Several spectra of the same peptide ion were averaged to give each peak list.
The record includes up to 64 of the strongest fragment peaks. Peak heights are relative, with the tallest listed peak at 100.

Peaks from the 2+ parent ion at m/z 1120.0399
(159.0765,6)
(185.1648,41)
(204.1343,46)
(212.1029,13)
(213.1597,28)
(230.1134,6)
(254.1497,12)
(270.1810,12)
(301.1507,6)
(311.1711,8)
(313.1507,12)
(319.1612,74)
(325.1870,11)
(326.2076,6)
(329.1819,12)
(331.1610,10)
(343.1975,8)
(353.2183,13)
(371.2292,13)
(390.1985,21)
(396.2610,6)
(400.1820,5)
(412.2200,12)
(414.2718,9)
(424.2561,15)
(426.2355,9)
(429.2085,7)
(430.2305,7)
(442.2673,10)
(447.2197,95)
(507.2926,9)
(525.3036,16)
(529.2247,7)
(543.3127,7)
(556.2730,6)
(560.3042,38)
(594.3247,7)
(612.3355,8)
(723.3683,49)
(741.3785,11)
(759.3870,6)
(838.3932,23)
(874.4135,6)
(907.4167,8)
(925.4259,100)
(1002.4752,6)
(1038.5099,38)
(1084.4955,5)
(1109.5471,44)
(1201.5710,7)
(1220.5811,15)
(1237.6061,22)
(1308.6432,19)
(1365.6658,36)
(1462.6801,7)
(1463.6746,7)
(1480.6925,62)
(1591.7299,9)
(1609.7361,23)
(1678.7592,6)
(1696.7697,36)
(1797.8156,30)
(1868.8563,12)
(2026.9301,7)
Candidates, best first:
1) VIGTATSEN[Deamidated]GAQAISDYLGAN[Deamidated]GK (confidence 99%)
Modifications: deamidation on N9 and deamidation on N21 | Chemical formula: C94H151N25O38 | Monoisotopic mass: 2238.0652 Da | Intensity explained: 88% | Protein: 3-oxoacyl-[acyl-carrier-protein] reductase FabG (fabG, P0AEK2) | Residues: 32-54 | Species: Escherichia coli | Residues the ladder does not order: V1-I2, G22-K23
Peak labels: 925.43: y9; 447.22: y5; 319.16: y3; 1480.69: y15; 723.37: y7; 204.13: y2; 1109.55: y11; 185.16: a2; 560.30: y6; 1038.51: y10; 1365.67: y14; 1696.77: y17; 1797.82: y18; 213.16: b2; 838.39: y8; 1609.74: y16; 1237.61: y12; 390.20: y4; 1308.64: y13; 525.30: b6-H2O; 424.26: b5-H2O; 1220.58: y12-NH3; 353.22: b4-H2O; 212.10: int. GTA-H2O; 371.23: b4; 270.18: b3; 1868.86: y19; 741.38: b8-H2O; 442.27: b5; 331.16: int. GTAT; 1591.73: y16-H2O; 414.27: a5; 907.42: y9-H2O; 343.20: int. IGTA; 612.34: b7-H2O; 1463.67: y15-NH3; 1201.57: b13; 2026.93: y21; 1462.68: y15-H2O; 543.31: b6; 759.39: b8; 874.41: b9; 230.11: int. GTA; 1002.48: b11; 159.08: int. GT; 1678.76: y17-H2O; 301.15: y3-H2O

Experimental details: The analysed material came from Escherichia coli. The peptide ions were fragmented by HCD.